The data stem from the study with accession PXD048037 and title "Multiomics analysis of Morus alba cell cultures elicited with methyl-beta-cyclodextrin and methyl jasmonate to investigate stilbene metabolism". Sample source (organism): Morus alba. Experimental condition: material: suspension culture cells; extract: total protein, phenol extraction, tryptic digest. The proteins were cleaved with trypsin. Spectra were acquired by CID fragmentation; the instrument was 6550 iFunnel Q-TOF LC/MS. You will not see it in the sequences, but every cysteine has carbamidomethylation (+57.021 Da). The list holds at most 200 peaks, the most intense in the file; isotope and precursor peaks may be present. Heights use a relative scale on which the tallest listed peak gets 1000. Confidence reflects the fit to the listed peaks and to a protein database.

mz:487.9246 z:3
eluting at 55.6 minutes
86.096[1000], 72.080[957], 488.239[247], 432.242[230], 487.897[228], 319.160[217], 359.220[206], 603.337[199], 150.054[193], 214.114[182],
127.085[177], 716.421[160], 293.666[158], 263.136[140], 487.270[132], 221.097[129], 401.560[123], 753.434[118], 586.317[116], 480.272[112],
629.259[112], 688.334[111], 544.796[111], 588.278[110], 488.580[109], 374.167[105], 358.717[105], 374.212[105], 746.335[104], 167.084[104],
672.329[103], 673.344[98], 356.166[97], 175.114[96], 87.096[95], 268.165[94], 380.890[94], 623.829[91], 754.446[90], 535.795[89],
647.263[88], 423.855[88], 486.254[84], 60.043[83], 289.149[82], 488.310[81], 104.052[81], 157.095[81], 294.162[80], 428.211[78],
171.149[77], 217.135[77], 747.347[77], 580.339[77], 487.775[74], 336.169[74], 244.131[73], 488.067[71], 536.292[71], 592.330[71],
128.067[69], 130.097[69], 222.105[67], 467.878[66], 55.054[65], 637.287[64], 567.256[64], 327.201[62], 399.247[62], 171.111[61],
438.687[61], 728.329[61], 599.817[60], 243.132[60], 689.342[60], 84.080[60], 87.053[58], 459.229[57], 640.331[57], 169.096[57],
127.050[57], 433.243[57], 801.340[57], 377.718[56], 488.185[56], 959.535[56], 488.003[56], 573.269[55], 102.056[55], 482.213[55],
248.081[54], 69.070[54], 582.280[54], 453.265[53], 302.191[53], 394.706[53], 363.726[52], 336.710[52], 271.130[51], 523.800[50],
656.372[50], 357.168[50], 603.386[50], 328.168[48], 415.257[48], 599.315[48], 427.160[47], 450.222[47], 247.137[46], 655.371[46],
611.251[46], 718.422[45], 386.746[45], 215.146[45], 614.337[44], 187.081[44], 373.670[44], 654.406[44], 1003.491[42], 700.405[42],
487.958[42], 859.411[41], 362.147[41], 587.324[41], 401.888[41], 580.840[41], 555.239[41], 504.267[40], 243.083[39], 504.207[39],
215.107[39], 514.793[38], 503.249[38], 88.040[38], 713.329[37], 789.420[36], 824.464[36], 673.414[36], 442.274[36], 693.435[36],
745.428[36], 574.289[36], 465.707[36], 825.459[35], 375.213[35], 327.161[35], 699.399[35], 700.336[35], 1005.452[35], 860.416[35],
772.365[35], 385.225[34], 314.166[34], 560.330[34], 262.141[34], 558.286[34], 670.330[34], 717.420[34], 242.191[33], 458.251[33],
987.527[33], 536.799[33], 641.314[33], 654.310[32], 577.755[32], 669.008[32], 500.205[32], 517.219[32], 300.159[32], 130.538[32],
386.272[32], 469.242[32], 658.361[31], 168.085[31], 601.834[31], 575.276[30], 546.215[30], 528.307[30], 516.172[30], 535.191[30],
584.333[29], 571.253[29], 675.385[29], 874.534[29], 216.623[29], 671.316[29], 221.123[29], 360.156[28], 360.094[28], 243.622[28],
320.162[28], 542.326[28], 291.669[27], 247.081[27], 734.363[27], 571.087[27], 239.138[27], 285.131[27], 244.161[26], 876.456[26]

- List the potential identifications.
  EMIESGVIK[+43.0058]LGDK
Match confidence: good, 85%

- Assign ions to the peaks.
  immonium S at 60.043 | immonium V at 72.080 | immonium K-NH3 at 84.080 | immonium L/I at 86.096 | a1 at 102.056 | immonium M at 104.052 | GV internal at 157.095 | LG internal at 171.111 | y4++ at 216.623 | IE internal at 243.132 | y2-H2O at 244.131 | y2 at 262.141 | y5-NH3++ at 293.666 | y3 at 319.160 | y3 iso1 at 320.162 | b3-H2O at 356.166 | b3-H2O iso1 at 357.168 | y6++ at 358.717 | b3 at 374.167 | y7-H2O++ at 399.247 | y4 at 432.242 | y4 iso1 at 433.243 | y9++ at 480.272 | y10-H2O++ at 535.795 | y10-H2O++ iso1 at 536.292 | y10++ at 544.796 | y5-NH3 at 586.317 | y5-NH3 iso1 at 587.324 | y11-H2O++ at 592.330 | y5 at 603.337 | b6-H2O at 629.259 | b6 at 647.263 | y6-NH3 at 699.399 | y6 at 716.421 | y6 iso1 at 717.420 | b7-H2O at 728.329 | b7 at 746.335 | b8 at 859.411 | b8 iso1 at 860.416 | y9 at 959.535

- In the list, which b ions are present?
  b3, b6, b7 and b8.

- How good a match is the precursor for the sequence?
  Calculated m/z: 487.9254; error: -1.7 ppm.